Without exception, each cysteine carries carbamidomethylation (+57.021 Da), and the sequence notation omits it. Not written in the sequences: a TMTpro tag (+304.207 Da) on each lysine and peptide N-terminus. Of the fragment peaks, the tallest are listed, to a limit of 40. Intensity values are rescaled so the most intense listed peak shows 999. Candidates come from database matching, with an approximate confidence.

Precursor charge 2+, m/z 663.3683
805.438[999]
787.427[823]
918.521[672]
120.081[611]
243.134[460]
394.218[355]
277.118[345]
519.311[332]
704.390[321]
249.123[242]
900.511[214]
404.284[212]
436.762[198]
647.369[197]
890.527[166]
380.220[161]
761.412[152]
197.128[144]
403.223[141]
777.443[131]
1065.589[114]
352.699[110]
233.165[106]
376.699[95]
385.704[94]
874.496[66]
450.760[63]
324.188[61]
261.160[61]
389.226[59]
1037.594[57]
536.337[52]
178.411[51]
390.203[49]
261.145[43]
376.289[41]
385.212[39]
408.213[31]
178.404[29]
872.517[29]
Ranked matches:
* VDQGTLFEL - 99%
Modified residues: only the fixed ones
Molecular formula: C54[13C]7H97N11[15N]2O19
Precursor mass error: +1.6 ppm
Explained intensity: 77%
Cleavages seen: 7 of 8
From protein: S-phase kinase-associated protein 1 (SKP1, P63208)
Position in protein: 95-103
Protein's organism: Homo sapiens
Observed mass: 1324.722 Da
Specificity: one end was not made by the enzyme
Residues the ladder does not order: E8-L9
Explained peaks:
- 120.081: Imm-F
- 233.165: int(LF-CO)
- 243.134: y2-H2O+
- 249.123: int(FE-CO)
- 261.145: y2+
- 261.160: int(LF)
- 277.118: int(FE)
- 376.289: a1+
- 390.203: y3-H2O+
- 404.284: b1+
- 408.213: y3+
- 519.311: b2+
- 647.369: b3+
- 704.390: b4+
- 777.443: a5+
- 787.427: b5-H2O+
- 805.438: b5+
- 890.527: a6+
- 900.511: b6-H2O+
- 918.521: b6+
- 1037.594: a7+
- 1065.589: b7+

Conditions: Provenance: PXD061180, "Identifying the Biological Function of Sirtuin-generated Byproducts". organism=Homo sapiens. The protease here was trypsin. Fragmentation was carried out by HCD, with Orbitrap Fusion Lumos as the instrument.